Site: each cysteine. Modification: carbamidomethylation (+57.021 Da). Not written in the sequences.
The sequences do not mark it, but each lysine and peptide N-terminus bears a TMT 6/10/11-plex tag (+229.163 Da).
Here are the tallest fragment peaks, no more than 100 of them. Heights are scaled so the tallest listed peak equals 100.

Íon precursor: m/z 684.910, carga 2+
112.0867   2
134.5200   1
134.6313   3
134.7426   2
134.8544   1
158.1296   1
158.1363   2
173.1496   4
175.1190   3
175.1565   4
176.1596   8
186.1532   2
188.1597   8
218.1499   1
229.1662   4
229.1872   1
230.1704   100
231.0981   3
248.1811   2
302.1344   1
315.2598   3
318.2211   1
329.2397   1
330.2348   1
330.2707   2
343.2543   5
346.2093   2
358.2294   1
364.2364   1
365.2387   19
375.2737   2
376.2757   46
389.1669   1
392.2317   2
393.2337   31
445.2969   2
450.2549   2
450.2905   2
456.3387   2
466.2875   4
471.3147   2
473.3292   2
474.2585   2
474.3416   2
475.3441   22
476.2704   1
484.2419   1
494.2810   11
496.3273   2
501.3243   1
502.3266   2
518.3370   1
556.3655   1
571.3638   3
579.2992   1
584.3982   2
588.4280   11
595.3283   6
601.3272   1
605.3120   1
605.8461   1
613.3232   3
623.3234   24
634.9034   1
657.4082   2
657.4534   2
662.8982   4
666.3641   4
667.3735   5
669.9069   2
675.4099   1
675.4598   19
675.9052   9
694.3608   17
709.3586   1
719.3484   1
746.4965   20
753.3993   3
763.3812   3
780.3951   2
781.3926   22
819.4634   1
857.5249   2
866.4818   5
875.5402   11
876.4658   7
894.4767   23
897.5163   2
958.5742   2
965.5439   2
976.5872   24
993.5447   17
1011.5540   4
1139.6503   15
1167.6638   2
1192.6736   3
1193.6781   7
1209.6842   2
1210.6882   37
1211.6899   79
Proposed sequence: YTEASLVK, 99%
Chemical formula: C57[13C]8H107N11[15N]2O18
Calculated mass: 1367.8066 Da
Explained intensity: 63%
Cleavages seen: 7 of 7
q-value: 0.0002
From protein: DNA topoisomerase 1 (topA, P34185)
Location: 485-492
Organism: Synechococcus elongatus
Observed mass: 1367.805 Da
Order taken from the database: none
Assignments: whole tag (230.1704) | int. TE (231.0981) | int. TEA (302.1344) | a1 (365.2387) | y1 (376.2757) | int. TEAS (389.1669) | b1 (393.2337) | a2 (466.2875) | y2 (475.3441) | b2-H2O (476.2704) | b2 (494.2810) | y3 (588.4280) | a3 (595.3283) | b3-H2O (605.3120) | b3 (623.3234) | y4-H2O (657.4534) | a4 (666.3641) | y4 (675.4598) | p-H2O(2+) (675.9052) | b4 (694.3608) | y5 (746.4965) | a5 (753.3993) | b5-H2O (763.3812) | b5 (781.3926) | y6-H2O (857.5249) | a6 (866.4818) | y6 (875.5402) | b6-H2O (876.4658) | b6 (894.4767) | y7-H2O (958.5742) | a7 (965.5439) | y7 (976.5872) | b7 (993.5447)

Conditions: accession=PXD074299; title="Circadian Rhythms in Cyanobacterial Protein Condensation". The sample comes from Synechococcus elongatus PCC 7942 = FACHB-805. The study asks how the circadian clock controls glycogen metabolism in the cyanobacterium Synechococcus elongatus PCC 7942, focusing on rhythmic condensation of glycogen synthase GlgA. Cells collected at dawn and dusk were separated into insoluble pellet and soluble supernatant fractions, and their proteomes were compared by TMT-labelled quantitative proteomics. Conditions of this sample: strain: PCC 7942; time: dusk; extract: insoluble pellet fraction. Protein digestion was performed with trypsin. Instrument: Orbitrap Fusion Lumos, HCD.